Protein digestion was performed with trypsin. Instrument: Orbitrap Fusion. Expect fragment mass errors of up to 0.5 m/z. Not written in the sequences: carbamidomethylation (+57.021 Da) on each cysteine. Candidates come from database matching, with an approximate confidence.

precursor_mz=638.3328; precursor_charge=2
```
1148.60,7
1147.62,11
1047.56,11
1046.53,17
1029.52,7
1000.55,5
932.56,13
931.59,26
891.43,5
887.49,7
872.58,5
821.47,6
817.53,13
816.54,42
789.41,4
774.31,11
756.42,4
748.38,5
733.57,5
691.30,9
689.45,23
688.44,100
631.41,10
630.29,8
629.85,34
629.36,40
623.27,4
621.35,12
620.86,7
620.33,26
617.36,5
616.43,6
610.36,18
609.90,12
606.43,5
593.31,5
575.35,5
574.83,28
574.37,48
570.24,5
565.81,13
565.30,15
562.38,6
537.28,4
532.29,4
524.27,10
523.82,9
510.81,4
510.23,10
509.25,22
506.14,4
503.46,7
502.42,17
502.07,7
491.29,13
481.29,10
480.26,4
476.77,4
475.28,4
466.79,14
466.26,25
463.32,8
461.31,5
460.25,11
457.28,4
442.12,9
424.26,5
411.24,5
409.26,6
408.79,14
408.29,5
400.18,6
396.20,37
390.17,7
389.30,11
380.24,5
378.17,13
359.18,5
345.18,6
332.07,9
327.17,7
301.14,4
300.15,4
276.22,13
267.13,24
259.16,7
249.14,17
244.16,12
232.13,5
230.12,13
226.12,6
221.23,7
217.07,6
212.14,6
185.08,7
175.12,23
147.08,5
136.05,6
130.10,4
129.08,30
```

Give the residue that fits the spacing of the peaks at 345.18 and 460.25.
The residue mass of aspartate (D) is 115.03, which matches the gap of 115.07.

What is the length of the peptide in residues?
12 residues in total.

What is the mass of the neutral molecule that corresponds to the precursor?
The expression (m/z − 1.00728) × 2 evaluates to 1274.651 Da.

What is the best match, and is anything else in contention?
  GATDDKGELITR: high

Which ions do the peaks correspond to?
m/z 175.12: y1+
m/z 276.22: y2+
m/z 389.30: y3+
m/z 502.42: y4+
m/z 631.41: y5+
m/z 688.44: y6+
m/z 816.54: y7+
m/z 408.79: y7++
m/z 931.59: y8+
m/z 466.26: y8++
m/z 1046.53: y9+
m/z 523.82: y9++
m/z 1147.62: y10+
m/z 574.37: y10++
m/z 609.90: y11++
m/z 129.08: b2+
m/z 230.12: b3+
m/z 345.18: b4+
m/z 460.25: b5+
m/z 774.31: b8+
m/z 887.49: b9+
m/z 1000.55: b10+
m/z 259.16: y2-NH3+
m/z 1029.52: y9-NH3+
m/z 212.14: b3-H2O+
m/z 327.17: b4-H2O+
m/z 442.12: b5-H2O+
m/z 570.24: b6-H2O+
m/z 756.42: b8-H2O+
m/z 629.36: parent-H2O++
m/z 503.46: y4+ iso1
m/z 689.45: y6+ iso1
m/z 817.53: y7+ iso1
m/z 932.56: y8+ iso1
m/z 1047.56: y9+ iso1
m/z 1148.60: y10+ iso1

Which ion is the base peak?
Peak m/z 688.44 -> y6+: the last 6 residues (GELITR), charge 1+.

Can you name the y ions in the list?
y1, y2, y3, y4, y5, y6, y7, y8, y9, y10 and y11.

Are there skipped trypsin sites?
Missed cleavages: 1; C-terminal to K6.